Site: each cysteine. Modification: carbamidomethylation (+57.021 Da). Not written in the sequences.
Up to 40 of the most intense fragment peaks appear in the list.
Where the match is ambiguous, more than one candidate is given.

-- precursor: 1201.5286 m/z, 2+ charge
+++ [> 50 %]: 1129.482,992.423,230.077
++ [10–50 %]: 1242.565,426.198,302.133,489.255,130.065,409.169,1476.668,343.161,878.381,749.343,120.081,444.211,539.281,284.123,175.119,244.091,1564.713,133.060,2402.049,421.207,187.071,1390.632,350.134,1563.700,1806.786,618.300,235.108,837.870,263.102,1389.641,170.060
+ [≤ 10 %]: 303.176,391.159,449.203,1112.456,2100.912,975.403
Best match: VSDFFDQSSFLHNEMEWQR
Confidence: 0.99
Monoisotopic mass: 2401.0433 Da; Intensity explained: 70%; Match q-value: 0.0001; Neutral mass: 2401.043 Da; Stretches of unproven order: V1-D3, D6-Q7
Matched peaks:
mz,ion
1129.482,y8
992.423,y7
1242.565,y9
302.133,b3
489.255,y3
1476.668,y11
878.381,y6
749.343,y5
120.081,F immonium
284.123,b3-H2O
175.119,y1
244.091,int DQ
1564.713,y12 isotope
2402.049,p
421.207,a4
350.134,int SDF
1563.700,y12
1806.786,y14
618.300,y4
235.108,int SF
837.870,y13-NH3++
263.102,int DF
1389.641,y10
303.176,y2
391.159,int FDQ
449.203,b4
1112.456,y8-NH3
2100.912,y16
975.403,y7-NH3

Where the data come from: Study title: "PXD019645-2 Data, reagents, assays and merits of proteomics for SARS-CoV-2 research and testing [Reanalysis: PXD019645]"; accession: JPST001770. The digestion used trypsin. The mass spectrometer was Orbitrap Fusion Lumos.